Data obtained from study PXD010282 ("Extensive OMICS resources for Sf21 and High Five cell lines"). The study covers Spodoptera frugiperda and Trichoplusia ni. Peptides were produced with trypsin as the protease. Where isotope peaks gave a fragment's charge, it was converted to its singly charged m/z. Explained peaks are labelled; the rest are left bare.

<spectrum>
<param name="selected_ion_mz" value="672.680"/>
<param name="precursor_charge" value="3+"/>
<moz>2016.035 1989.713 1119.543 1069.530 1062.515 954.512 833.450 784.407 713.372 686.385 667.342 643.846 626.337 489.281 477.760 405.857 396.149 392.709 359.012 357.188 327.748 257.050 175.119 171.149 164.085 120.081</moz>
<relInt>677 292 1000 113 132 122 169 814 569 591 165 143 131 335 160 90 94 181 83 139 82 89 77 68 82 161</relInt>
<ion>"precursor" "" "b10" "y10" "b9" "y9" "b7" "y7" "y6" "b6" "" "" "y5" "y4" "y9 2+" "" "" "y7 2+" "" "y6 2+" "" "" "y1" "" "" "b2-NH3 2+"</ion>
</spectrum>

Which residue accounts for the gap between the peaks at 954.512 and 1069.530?
The difference is 115.018, which corresponds to aspartate (D), residue mass 115.027.

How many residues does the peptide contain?
Its length is 18 residues.

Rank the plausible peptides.
RVTTLDFNDGLASHSVQR
Probability correct: 0.99
Not ruled out: nothing close

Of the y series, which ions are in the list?
y1, y4, y5, y6, y7, y9 and y10.

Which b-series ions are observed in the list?
b6, b7, b9 and b10.

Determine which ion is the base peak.
m/z 1119.543: b10, the first 10 residues (RVTTLDFNDG), charge 1+.